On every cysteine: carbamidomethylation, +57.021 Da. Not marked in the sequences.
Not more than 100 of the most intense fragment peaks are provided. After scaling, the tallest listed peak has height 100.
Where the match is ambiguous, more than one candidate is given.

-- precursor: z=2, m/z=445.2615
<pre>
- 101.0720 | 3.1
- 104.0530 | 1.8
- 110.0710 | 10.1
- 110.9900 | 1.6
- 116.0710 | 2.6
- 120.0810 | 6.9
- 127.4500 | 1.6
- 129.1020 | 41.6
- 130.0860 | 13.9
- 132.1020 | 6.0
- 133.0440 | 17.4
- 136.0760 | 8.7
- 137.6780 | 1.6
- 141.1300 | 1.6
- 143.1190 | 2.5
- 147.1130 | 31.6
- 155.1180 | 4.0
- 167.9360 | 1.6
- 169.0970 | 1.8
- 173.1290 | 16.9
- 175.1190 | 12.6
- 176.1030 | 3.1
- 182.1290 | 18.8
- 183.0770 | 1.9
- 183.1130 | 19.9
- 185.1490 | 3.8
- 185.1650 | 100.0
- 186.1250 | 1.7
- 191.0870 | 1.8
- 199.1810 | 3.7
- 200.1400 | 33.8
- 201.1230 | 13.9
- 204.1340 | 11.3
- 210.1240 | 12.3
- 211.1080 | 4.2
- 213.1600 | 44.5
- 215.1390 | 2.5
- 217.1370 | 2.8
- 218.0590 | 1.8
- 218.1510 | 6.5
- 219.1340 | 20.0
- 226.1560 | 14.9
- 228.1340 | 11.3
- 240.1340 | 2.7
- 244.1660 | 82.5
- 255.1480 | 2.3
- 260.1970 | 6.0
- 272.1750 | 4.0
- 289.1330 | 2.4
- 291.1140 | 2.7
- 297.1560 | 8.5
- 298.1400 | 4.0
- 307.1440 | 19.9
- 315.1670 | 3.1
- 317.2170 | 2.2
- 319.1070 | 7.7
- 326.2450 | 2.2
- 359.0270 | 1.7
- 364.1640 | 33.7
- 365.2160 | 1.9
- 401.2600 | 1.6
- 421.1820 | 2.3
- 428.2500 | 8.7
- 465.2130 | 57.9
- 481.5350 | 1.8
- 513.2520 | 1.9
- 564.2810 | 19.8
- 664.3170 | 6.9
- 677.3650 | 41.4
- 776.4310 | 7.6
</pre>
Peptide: IVLVTGCK - 99%
Elemental formula: C39H72N10O11S; Theoretical neutral mass: 888.5103 Da; Intensity explained: 57%; Backbone bonds with an ion: 7 of 7; Protein match: NAD dependent epimerase/dehydratase (NCU00884, Q7SFE7); Organism: Neurospora crassa; Measured neutral mass: 888.508 Da
Assignments:
a2	185.1650
y4	465.2130
b2	213.1600
y1-H2O	129.1020
y6	677.3650
y3	364.1640
y1	147.1130
y2	307.1440
internal VT-H2O	183.1130
y5	564.2810
imm(C(cam))	133.0440
internal VT-CO	173.1290
y1-NH3	130.0860
internal VT	201.1230
internal TGC	319.1070
y7	776.4310
y2-H2O	289.1330
b3	326.2450
internal GC	218.0590

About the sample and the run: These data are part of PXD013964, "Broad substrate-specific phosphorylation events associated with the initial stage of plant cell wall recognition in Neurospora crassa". Origin (species): Neurospora crassa. Conditions of this sample: strain: FGSC 2489; genotype: wild type; medium: Vogel's salts, pre-grown on 2% sucrose; treatment: D-galacturonic acid + L-rhamnose; dose: 1 mM each; time: 2 minute. The proteins had been digested by trypsin. Instrument: Q Exactive.